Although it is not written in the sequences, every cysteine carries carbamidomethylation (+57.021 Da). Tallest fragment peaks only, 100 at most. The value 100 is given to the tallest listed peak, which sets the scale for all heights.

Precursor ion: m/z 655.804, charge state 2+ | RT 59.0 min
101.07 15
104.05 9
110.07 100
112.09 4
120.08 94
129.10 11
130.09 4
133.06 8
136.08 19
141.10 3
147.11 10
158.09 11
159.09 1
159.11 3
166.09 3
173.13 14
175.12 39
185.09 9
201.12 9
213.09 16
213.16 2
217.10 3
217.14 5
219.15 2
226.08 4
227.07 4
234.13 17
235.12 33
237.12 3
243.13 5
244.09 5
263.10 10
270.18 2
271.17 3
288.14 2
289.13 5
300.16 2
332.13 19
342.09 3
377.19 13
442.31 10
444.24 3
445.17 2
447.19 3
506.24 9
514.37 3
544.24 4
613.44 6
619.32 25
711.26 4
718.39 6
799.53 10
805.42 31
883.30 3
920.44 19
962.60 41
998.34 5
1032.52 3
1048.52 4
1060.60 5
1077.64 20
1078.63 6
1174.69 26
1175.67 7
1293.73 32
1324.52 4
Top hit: FDQDSVLEAMR
Certainty: 99%
Monoisotopic mass: 1309.5973 Da
Intensity explained: 36%
Backbone bonds with an ion: 8 of 10
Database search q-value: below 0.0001
Measured neutral mass: 1309.593 Da
Order not fixed by the main ion series: F1-D2, A9-M10
Peaks accounted for:
120.08  imm(F)
175.12  y1
805.42  y7
619.32  y5
920.44  y8
101.07  imm(Q)
377.19  y3
158.09  y1-17
263.10  b2
104.05  imm(M)
506.24  y4
718.39  y6
289.13  y2-17
1048.52  y9
112.09  imm(R-17)

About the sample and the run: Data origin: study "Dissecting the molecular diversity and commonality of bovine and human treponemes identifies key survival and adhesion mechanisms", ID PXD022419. Digestion was done with trypsin. The instrument used was Q Exactive.